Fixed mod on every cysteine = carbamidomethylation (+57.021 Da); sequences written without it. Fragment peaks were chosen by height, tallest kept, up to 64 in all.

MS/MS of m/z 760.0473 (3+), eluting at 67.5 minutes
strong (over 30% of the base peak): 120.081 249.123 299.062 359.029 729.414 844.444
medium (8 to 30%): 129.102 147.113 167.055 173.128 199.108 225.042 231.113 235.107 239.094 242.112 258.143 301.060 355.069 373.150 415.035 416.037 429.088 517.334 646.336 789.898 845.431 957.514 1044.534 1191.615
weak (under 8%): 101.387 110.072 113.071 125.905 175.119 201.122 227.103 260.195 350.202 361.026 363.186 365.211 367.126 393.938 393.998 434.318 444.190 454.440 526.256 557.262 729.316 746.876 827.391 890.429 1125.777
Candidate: GTTPESNKDGVFSLDPDTGVIK isolated at M+1 (confidence 0.90)
Monoisotopic mass: 2276.1172 Da
Share of listed intensity explained: 37%
Bond coverage: 7 of 21
Organism: Homo sapiens
Precursor neutral mass: 2277.120 Da (M+1 peak)
Residues the ladder does not order: G1-V11, F12-S13, P16-D17, T18-V20
Ions assigned: 120.081: imm. F, 129.102: y1-H2O+, 147.113: y1+, 242.112: b3-H2O+, 258.143: int TGV, 260.195: y2+, 365.211: y7++, 517.334: y5+, 729.414: y7+, 844.444: y8+, 957.514: y9+, 1191.615: y11+

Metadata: Taxon: Homo sapiens. The sample: material: cerebrospinal fluid; method: label-free nanoLC-MS/MS, Q Exactive DDA Top12. Fragmentation technique: HCD.